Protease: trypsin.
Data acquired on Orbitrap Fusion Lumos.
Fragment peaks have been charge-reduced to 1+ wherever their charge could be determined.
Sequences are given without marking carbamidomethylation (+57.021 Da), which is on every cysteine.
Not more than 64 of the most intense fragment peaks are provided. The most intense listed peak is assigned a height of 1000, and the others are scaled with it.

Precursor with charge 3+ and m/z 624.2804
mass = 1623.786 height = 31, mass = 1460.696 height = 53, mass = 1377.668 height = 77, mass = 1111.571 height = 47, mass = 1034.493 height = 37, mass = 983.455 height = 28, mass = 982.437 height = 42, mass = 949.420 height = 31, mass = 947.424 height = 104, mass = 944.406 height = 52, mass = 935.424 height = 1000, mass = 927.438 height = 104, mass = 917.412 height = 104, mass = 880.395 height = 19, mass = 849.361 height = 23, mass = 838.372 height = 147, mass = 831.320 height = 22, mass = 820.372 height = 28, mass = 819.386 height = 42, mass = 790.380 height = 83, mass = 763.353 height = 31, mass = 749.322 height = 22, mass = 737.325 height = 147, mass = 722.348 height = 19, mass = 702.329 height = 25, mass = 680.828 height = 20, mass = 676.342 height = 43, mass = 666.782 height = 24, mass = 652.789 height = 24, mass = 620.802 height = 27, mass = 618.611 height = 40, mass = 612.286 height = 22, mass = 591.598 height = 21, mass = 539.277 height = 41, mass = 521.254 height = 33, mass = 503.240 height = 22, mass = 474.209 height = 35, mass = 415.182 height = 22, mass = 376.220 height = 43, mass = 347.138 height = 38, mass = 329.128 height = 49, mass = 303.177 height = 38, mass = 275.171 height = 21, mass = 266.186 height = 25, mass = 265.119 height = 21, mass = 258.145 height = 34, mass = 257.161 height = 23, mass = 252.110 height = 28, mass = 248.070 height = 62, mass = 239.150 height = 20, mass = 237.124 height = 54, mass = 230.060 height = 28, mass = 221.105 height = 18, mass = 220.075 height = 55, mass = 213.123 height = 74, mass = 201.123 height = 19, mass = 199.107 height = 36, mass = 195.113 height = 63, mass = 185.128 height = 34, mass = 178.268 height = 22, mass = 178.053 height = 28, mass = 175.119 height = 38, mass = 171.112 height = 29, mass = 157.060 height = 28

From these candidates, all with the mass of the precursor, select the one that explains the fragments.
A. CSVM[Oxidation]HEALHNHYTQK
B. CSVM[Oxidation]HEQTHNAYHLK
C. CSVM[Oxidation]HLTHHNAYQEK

A
Matched b and y ions per candidate: 15 for A, 6 for B and 7 for C.

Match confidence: 98%
Explained peaks: 927.438 is y7, 790.380 is y6, 1377.668 is y11, 248.070 is b2, 220.075 is a2, 1460.696 is y12-CH4SO, 944.406 is b8, 329.128 is b3-H2O, 1111.571 is y9, 376.220 is y3, 676.342 is y5, 539.277 is y4, 618.611 is p-NH3 3+, 347.138 is b3, 258.145 is y2-NH3, 1623.786 is y13, 230.060 is b2-H2O, 620.802 is y10 2+, 666.782 is b11 2+, 257.161 is y2-H2O, 612.286 is y10-NH3 2+, 831.320 is b7, 275.171 is y2, 680.828 is y11-NH3 2+, 880.395 is b8-CH4SO